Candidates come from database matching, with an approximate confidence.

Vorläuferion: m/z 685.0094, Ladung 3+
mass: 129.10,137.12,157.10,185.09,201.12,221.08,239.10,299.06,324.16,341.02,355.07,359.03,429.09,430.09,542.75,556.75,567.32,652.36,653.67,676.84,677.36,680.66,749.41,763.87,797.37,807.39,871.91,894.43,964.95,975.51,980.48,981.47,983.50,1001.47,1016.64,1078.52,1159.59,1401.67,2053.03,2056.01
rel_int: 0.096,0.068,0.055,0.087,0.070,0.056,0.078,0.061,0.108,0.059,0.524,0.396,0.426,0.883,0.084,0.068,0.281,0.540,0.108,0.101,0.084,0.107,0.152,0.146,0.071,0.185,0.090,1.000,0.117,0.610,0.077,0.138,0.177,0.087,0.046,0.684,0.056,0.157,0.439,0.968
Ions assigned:
ion	m/z
y8	894.43
y10	1078.52
b8	975.51
b5	652.36
y5	567.32
y13	1401.67
b6	749.41
y9	981.47
internal-PPE	324.16
y7	797.37
y1-H2O	137.12
b10	1159.59
Possible peptides: {"K[Label:13C(6)15N(2)]LEC[Carbamidomethyl]LPPEPSPDDPESVK[Label:13C(6)15N(2)]": "90%"}
Modified residues: a heavy SILAC label on K1, carbamidomethylation on C4 and a heavy SILAC label on K18
Formula: C76[13C]12H141N17[15N]4O32S
Monoisotopic mass: 2052.0056 Da
Mass error: +0.4 ppm
Bond coverage: 7 of 17
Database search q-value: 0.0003
Organism: Homo sapiens
Neutral mass: 2052.006 Da
Order not shown by the fragments: K1-L5, P7-E8, P14-K18

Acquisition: The sample was obtained from Homo sapiens. Digestion was done with trypsin. Note that the instrument was Orbitrap Fusion Lumos. Fragment m/z values are singly charged equivalents where a charge could be assigned, and as recorded otherwise.